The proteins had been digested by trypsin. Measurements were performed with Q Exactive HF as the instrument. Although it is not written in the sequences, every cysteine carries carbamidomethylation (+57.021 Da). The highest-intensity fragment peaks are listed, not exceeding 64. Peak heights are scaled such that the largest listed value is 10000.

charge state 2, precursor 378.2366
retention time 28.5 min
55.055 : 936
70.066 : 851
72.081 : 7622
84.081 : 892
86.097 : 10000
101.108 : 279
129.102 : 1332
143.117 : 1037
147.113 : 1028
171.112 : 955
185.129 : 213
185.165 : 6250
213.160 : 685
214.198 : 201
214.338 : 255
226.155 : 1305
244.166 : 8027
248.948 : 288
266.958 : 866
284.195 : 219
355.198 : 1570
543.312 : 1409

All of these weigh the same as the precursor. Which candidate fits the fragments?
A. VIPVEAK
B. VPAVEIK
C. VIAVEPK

C, which is VIAVEPK.

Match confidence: 0.90
Matched peaks: 147.113 = y1, 244.166 = y2, 543.312 = y5, 213.160 = b2, 284.195 = b3, 129.102 = y1-H2O, 226.155 = y2-H2O, 355.198 = y3-H2O, 185.165 = a2, 143.117 = int. AV-CO, 171.112 = int. AV, 185.129 = int. IA, 70.066 = imm P, 72.081 = imm V, 84.081 = imm K-NH3, 86.097 = imm L/I, 101.108 = imm K